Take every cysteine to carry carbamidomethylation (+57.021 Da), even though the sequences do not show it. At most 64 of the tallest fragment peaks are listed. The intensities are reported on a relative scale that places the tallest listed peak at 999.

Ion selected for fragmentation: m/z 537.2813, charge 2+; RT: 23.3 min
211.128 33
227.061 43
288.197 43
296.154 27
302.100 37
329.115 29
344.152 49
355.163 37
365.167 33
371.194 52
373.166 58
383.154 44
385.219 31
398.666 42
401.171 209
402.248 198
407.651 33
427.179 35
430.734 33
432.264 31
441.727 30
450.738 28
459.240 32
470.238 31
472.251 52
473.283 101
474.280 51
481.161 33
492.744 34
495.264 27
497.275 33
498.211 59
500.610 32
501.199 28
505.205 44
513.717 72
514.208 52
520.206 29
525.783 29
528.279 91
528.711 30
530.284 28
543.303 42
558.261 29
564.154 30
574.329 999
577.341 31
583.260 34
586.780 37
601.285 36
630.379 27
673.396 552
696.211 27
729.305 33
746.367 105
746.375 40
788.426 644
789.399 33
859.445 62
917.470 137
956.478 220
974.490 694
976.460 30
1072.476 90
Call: VGEDVTANLR, probability 99%
PTMs: none
Chemical formula: C44H76N14O17
Calculated monoisotopic mass: 1072.5513 Da
Error: -3.0 ppm
Share of listed intensity explained: 68%
Cleavages seen: 8 of 9
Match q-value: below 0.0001
Protein match: DNA ligase (ligA, B8H5Y7)
Order taken from the database: L9-R10
Matched peaks:
y(5)	574.329
y(9)	974.490
y(7)	788.426
y(6)	673.396
y(9)-H2O	956.478
b(4)	401.171
y(3)	402.248
y(8)	917.470
y(4)	473.283
p-H2O++	528.279
b(4)-H2O	383.154
y(2)	288.197
internal GED	302.100
b(6)	601.285
y(8)++	459.240
y(3)-NH3	385.219

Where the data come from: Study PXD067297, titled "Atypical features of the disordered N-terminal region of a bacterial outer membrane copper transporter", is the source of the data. The sample under study is from Caulobacter vibrioides NA1000. The sample: strain: NA1000; medium: PYE. Protease: trypsin. Tandem mass spectra were obtained on timsTOF Pro.